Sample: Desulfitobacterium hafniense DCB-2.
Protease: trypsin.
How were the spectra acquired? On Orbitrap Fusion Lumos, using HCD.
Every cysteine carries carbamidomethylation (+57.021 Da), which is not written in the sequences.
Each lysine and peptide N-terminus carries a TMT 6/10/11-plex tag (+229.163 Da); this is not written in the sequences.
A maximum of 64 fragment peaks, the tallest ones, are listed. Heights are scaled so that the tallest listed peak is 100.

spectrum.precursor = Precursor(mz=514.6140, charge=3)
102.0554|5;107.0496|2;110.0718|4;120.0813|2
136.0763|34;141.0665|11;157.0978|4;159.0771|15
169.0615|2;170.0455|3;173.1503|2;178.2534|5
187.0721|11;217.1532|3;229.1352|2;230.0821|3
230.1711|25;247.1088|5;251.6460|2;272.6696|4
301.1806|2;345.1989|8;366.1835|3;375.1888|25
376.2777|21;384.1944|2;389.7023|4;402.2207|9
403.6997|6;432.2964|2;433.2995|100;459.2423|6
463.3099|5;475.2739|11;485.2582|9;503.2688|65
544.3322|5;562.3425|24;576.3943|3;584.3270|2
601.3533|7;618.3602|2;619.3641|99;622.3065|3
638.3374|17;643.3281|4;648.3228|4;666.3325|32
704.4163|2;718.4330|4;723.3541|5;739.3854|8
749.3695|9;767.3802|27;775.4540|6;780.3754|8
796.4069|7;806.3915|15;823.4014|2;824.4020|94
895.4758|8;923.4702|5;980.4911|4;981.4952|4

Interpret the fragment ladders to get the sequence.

Neutral precursor mass: 1540.820 Da, from m/z 514.6140 at charge 3+.

y ions read from the C-terminal end; the starting point is water plus a proton (19.018):
y1 376.2777: +357.2599 = K(+229.16)
y2 433.2995: +57.0218 = G
y3 562.3425: +129.0430 = possibly E
y4 619.3641: +57.0216 = G
y5 718.4330: +99.0689 = V
y6 775.4540: +57.0210 = G
Last y ion to MH+: 766.37 = an unread stretch

The b-ion series, read from the N-terminus, with a start of 1.007 (one proton):
b1 345.1989: +344.1916 = D with the terminal +229.16
b2 402.2207: +57.0218 = G
b3 503.2688: +101.0481 = T
b4 666.3325: +163.0637 = Y
b5 767.3802: +101.0477 = T
b6 824.4020: +57.0218 = G
b7 923.4702: +99.0682 = V
b8 980.4911: +57.0209 = G
From the final b ion to the whole peptide (MH+ minus water): 543.33 = a gap that fits K(+229.16) + W (order open)

From these steps alone: DGTYTGVG{129.0430}GK.

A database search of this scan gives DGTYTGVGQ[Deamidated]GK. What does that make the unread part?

129.0430 Da is Q[Deamidated], whose residues add up to 129.043.
Calculated mass 1540.814 Da; observed 1540.820 Da.

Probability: 99%
Peak annotations: [(136.08, "imm. Y"), (141.07, "int GT-H2O"), (157.10, "int GV"), (159.08, "int GT"), (187.07, "int GQ[Deamidated]"), (217.15, "y2++"), (230.17, "intact tag"), (345.20, "b1"), (376.28, "y1"), (402.22, "b2"), (433.30, "y2"), (475.27, "a3"), (485.26, "b3-H2O"), (503.27, "b3"), (544.33, "y3-H2O"), (562.34, "y3"), (601.35, "y4-H2O"), (619.36, "y4"), (638.34, "a4"), (648.32, "b4-H2O"), (666.33, "b4"), (718.43, "y5"), (739.39, "a5"), (749.37, "b5-H2O"), (767.38, "b5"), (775.45, "y6"), (796.41, "a6"), (806.39, "b6-H2O"), (824.40, "b6"), (895.48, "a7"), (923.47, "b7"), (980.49, "b8"), (981.50, "b8 iso1")]